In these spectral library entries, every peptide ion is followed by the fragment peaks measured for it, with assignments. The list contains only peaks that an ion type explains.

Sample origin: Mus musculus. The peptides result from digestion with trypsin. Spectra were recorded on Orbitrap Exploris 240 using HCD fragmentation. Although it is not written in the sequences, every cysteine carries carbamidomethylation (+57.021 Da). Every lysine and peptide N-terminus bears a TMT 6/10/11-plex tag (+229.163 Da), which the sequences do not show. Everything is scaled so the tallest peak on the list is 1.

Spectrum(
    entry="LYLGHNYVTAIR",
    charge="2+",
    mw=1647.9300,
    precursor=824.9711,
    masses=[110.071, 136.076, 175.119, 230.170, 271.176, 315.259, 343.254, 460.287, 464.266, 478.322, 506.317, 545.797, 559.356, 591.406, 595.332, 619.401, 636.850, 676.423, 722.419, 785.487, 813.483, 815.966, 816.462, 836.462, 927.525, 973.521, 1030.542, 1090.589, 1143.627, 1189.660, 1306.689],
    heights=[0.27, 0.10, 0.43, 1.00, 0.05, 0.31, 0.49, 0.09, 0.49, 0.11, 0.45, 0.33, 0.07, 0.06, 0.10, 0.21, 0.21, 0.25, 0.10, 0.08, 0.12, 0.06, 0.09, 0.16, 0.13, 0.16, 0.47, 0.08, 0.33, 0.05, 0.54],
    label=["imm. H", "imm. Y", "y1", "cleaved tag", "y2-NH3", "a1", "b1", "y4", "b6++", "a2", "b2", "b7++", "y5", "a3", "b8++", "b3", "b9-H2O++", "b4", "y6", "a5", "b5", "parent-H2O++", "parent-NH3++", "y7", "b6", "y8", "y9", "b7", "y10", "b8", "y11"]
)
Posterior probability: 0.99

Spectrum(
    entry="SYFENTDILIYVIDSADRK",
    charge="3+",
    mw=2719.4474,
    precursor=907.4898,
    masses=[120.081, 136.076, 217.082, 227.175, 230.170, 266.692, 317.202, 331.125, 376.276, 403.240, 452.272, 480.266, 532.378, 566.830, 599.339, 627.335, 648.357, 704.904, 728.380, 756.377, 761.447, 788.450, 805.475, 817.989, 870.421, 901.819, 903.472, 920.502, 971.465, 1016.560, 1033.586, 1068.485, 1069.472, 1086.495, 1121.103, 1132.653, 1199.580, 1278.695, 1295.719, 1312.663, 1408.803, 1425.744, 1521.886],
    heights=[0.27, 0.24, 0.06, 0.05, 0.63, 0.46, 0.18, 0.07, 0.25, 0.54, 0.05, 0.23, 0.13, 0.08, 0.05, 0.23, 0.09, 0.11, 0.05, 0.36, 0.11, 0.08, 0.29, 0.11, 0.17, 0.11, 0.11, 0.22, 0.06, 0.12, 0.32, 0.05, 0.06, 1.00, 0.06, 0.30, 0.39, 0.10, 0.49, 0.25, 0.20, 0.18, 0.15],
    label=["imm. F", "imm. Y", "internal-TD", "internal-IL", "cleaved tag", "y2++", "b1", "internal-NTD", "y1", "y5++", "a2", "b2", "y2", "y8++", "a3", "b3", "y9++", "y10++", "a4", "b4", "y11++", "y5-NH3", "y5", "y12++", "b5", "parent-NH3+++", "y6-NH3", "y6", "b6", "y7-NH3", "y7", "b7-H2O", "b7-NH3", "b7", "y17++", "y8", "b8", "y9-NH3", "y9", "b9", "y10", "b10", "y11"]
)
Posterior probability: 0.99

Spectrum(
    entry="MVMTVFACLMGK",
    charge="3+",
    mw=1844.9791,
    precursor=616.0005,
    masses=[120.080, 133.043, 191.117, 219.112, 230.169, 232.075, 246.127, 274.121, 282.672, 333.214, 361.211, 376.275, 433.296, 460.279, 564.337, 591.319, 664.371, 674.356, 677.420, 692.366, 763.438, 773.423, 791.434, 837.450, 908.490, 910.501, 938.503, 1009.541, 1169.568],
    heights=[1.00, 0.29, 0.04, 0.05, 0.16, 0.06, 0.10, 0.05, 0.03, 0.03, 0.07, 0.19, 1.00, 0.12, 0.95, 0.24, 0.07, 0.33, 0.22, 0.63, 0.11, 0.17, 0.91, 0.13, 0.06, 0.04, 0.28, 0.19, 0.03],
    label=["imm. F", "imm. C(cam)", "internal-FA-CO", "internal-FA", "cleaved tag", "internal-AC", "internal-CL-CO", "internal-CL", "y3++", "a1", "b1", "y1", "y2", "b2", "y3", "b3", "a4", "b4-H2O", "y4", "b4", "a5", "b5-H2O", "b5", "y5", "y6", "a6", "b6", "b7", "b8"]
)
Posterior probability: 0.99

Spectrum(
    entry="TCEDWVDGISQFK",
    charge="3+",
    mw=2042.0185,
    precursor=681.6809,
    masses=[120.081, 159.091, 230.169, 376.275, 491.248, 523.344, 620.292, 634.375, 651.402, 735.317, 738.434, 921.396, 1135.492, 1192.512],
    heights=[0.76, 0.62, 0.93, 0.94, 0.11, 0.64, 0.11, 0.12, 0.18, 1.00, 0.59, 0.48, 0.17, 0.30],
    label=["imm. F", "imm. W", "cleaved tag", "y1", "b2", "y2", "b3", "y3-NH3", "y3", "b4", "y4", "b5", "b7", "b8"]
)
Posterior probability: 0.99

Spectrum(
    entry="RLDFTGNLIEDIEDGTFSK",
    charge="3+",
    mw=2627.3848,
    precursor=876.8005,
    masses=[120.081, 230.170, 376.276, 386.272, 463.308, 517.284, 573.827, 610.376, 630.369, 694.890, 752.401, 768.443, 808.942, 883.471, 1012.515, 1033.567, 1118.651, 1146.648, 1503.798],
    heights=[0.04, 0.25, 0.20, 0.04, 0.10, 0.15, 0.12, 0.09, 0.04, 0.04, 1.00, 0.14, 0.67, 0.09, 0.09, 0.07, 0.06, 0.05, 0.08],
    label=["imm. F", "cleaved tag", "y1", "b1", "y2", "b7++", "b8++", "y3", "b9++", "b10++", "b11++", "y5", "b12++", "y6", "y7", "b7", "a8", "b8", "b11"]
)
Posterior probability: 0.99